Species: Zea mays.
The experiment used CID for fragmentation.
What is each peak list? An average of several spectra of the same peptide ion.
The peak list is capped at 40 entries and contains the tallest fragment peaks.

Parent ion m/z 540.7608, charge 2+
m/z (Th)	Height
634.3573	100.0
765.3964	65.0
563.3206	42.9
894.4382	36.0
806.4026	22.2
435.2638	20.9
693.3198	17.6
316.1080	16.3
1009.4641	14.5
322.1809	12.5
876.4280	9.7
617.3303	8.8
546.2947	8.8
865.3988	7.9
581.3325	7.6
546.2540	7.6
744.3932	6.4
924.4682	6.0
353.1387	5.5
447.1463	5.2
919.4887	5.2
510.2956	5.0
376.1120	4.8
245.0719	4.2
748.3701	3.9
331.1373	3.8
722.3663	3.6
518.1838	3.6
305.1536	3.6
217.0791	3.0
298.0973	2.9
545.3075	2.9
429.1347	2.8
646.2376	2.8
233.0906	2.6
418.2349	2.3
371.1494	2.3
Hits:
  ADEMAQIFR	0.99
Formula: C46H73N13O15S
Cleavages seen: 7 of 8
Order not shown by the fragments: F8-R9
Matched peaks:
- int. DE-CO, 217.0791
- int. DE, 245.0719
- b3-H2O+, 298.0973
- y2-NH3+, 305.1536
- b3+, 316.1080
- y2+, 322.1809
- int. MAQ, 331.1373
- int. DEM, 376.1120
- y3-NH3+, 418.2349
- b4-H2O+, 429.1347
- y3+, 435.2638
- b4+, 447.1463
- b5+, 518.1838
- y4-H2O+, 545.3075
- y4-NH3+, 546.2947
- y4+, 563.3206
- y5-NH3+, 617.3303
- y5+, 634.3573
- b6+, 646.2376
- y6-NH3+, 748.3701
- y6+, 765.3964
- y7-H2O+, 876.4280
- y7+, 894.4382
- y8+, 1009.4641